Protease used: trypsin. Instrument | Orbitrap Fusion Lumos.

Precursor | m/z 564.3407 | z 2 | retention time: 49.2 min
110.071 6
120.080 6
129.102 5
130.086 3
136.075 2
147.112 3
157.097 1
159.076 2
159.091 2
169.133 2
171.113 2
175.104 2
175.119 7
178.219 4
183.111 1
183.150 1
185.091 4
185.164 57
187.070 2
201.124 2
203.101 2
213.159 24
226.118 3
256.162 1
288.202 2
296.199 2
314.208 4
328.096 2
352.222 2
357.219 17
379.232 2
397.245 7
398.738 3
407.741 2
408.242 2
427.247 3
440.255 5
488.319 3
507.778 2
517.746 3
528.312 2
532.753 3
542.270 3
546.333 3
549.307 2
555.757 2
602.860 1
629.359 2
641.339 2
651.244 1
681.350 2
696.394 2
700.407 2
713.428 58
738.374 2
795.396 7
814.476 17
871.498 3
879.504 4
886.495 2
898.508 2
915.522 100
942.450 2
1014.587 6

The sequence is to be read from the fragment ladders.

Taking the precursor at m/z 564.3407 with its charge of 2+, we get a neutral mass of 1126.667 Da.

y ladder (C-terminus first), start = water + proton (19.018):
y1 175.119: +156.101 = R
y2 288.202: +113.083 = L/I
y4 488.319: +200.117 = a gap, perhaps L/I + S, or T + V
y6 713.428: +225.109 = a gap, perhaps P + Q
y7 814.476: +101.048 = T
y8 915.522: +101.046 = T
y9 1014.587: +99.065 = V
Final y -> MH+: 113.09 = L/I

b ladder, starting at 1.007 for a proton, read from the N-terminus:
b2 213.159: +212.152 = a gap, perhaps L/I + V
b3 314.208: +101.049 = T

What the steps support is LVTT{225.109}{200.117}LR; they leave the rest open. Read L as L or I.

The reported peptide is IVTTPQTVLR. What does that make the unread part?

The gap of 225.109 is PQ, calculated 225.111.
The gap of 200.117 is TV, calculated 200.116.
The peptide's calculated mass is 1126.671 Da.

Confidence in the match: near certain
What each peak is: 175.119 = y1+, 183.111 = internal-VT-H2O, 185.091 = internal-TT-H2O, 185.164 = a2+, 201.124 = internal-VT, 203.101 = internal-TT, 213.159 = b2+, 226.118 = internal-PQ, 288.202 = y2+, 296.199 = b3-H2O+, 314.208 = b3+, 357.219 = y6++, 397.245 = b4-H2O+, 398.738 = y7-H2O++, 407.741 = y7++, 488.319 = y4+, 713.428 = y6+, 814.476 = y7+, 915.522 = y8+, 1014.587 = y9+